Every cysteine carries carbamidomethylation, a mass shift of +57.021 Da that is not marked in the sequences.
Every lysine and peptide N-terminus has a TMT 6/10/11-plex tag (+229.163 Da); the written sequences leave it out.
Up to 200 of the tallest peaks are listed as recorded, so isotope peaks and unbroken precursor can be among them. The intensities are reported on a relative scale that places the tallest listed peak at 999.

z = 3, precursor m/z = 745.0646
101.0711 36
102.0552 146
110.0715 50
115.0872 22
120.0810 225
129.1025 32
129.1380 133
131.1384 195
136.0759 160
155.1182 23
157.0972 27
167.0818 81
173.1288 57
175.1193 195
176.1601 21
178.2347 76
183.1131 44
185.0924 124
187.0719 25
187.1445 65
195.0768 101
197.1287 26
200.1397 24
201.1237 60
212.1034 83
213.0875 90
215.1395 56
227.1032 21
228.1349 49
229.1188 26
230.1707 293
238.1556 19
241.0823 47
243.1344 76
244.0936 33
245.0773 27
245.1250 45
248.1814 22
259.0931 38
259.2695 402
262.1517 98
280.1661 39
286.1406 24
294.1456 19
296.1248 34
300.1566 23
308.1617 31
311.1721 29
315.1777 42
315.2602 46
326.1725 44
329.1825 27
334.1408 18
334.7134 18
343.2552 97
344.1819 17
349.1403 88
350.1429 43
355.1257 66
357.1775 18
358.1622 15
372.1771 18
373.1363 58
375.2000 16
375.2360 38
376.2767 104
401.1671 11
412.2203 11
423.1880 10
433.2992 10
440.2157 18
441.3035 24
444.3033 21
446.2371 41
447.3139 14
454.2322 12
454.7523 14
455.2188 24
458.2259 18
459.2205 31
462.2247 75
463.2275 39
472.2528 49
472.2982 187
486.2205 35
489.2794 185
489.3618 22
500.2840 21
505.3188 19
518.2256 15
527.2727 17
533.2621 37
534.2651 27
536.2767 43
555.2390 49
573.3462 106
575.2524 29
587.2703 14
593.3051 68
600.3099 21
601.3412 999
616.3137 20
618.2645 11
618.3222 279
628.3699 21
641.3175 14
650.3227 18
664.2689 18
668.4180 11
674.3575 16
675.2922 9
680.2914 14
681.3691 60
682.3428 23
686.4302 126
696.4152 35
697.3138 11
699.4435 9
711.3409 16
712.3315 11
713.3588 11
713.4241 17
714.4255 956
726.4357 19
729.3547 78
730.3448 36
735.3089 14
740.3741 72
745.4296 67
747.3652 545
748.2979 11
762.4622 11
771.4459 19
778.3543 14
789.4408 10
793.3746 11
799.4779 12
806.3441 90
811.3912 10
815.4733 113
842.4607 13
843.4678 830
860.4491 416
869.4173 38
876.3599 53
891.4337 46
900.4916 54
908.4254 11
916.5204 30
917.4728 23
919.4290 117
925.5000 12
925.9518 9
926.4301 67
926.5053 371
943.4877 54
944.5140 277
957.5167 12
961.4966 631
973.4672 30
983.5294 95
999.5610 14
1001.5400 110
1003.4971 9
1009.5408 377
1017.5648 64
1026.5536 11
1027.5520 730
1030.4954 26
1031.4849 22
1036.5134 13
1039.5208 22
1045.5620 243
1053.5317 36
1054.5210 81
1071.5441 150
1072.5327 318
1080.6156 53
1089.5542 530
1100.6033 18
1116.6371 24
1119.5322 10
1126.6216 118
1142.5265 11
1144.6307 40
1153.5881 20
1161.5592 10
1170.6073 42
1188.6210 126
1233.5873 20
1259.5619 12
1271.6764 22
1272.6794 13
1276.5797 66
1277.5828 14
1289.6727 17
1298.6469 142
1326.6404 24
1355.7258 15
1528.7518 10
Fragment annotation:
  175.1193 y1 +R
  262.1517 y2 +S
  375.2360 y3 +I
  489.2794 y4 +N
  618.3222 y5 +E
  747.3652 y6 +E
  860.4491 y7 +I
  961.4966 y8 +T
  1089.5542 y9 +Q
  1188.6210 y10 +V
  1289.6727 y11 +T
  343.2552 b1 +I
  472.2982 b2 +E
  601.3412 b3 +E
  714.4255 b4 +I
  843.4678 b5 +E
  944.5140 b6 +T
  1045.5620 b7 +T
  1144.6307 b8 +V
  245.1250 y2-NH3
  472.2528 y4-NH3
  600.3099 y5-H2O
  729.3547 y6-H2O
  730.3448 y6-NH3
  943.4877 y8-H2O
  1071.5441 y9-H2O
  1072.5327 y9-NH3
  536.2767 y9-H2O++
  1170.6073 y10-H2O
  696.4152 b4-H2O
  926.5053 b6-H2O
  1027.5520 b7-H2O
  1126.6216 b8-H2O
  1355.7258 b10-H2O
  315.2602 a1
  444.3033 a2
  573.3462 a3
  686.4302 a4
  815.4733 a5
  916.5204 a6
  1017.5648 a7
  1116.6371 a8
  173.1288 internal TV-CO
  183.1131 internal TV-H2O
  187.1445 internal TI-CO
  197.1287 internal TI-H2O
  200.1397 internal VQ-CO
  201.1237 internal TV
  215.1395 internal TI
  228.1349 internal VQ
  241.0823 internal EE-H2O
  243.1344 internal EI
  244.0936 internal EN
  259.0931 internal EE
  311.1721 internal TVQ-H2O
  326.1725 internal IET-H2O
  329.1825 internal TVQ
  344.1819 internal IET
  355.1257 internal EEN-H2O
  357.1775 internal ENI
  372.1771 internal EEI
  373.1363 internal EEN
  486.2205 internal IEEN
  101.0711 imm. Q
  102.0552 imm. E
  230.1707 whole tag
  129.1380 tag reporter
  131.1384 tag reporter
Match: IEEIETTVQTIEENISR
Certainty: very high
Theoretical neutral mass: 2232.1688 Da | Matched intensity: 68% | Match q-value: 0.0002 | Protein match: Putative ATP-binding protein YdiF (ydiF, O05519) | Protein positions: 580-596 | Taxon: Bacillus subtilis | Neutral mass: 2232.172 Da | Stretches of unproven order: none

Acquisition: The sample was sourced from Bacillus subtilis PY79. Conditions of this sample: strain: PY79; material: mature spores; extract: high pH reversed-phase peptide fraction; fraction: 2. The sample was digested using trypsin. The instrument in this experiment was Orbitrap Fusion.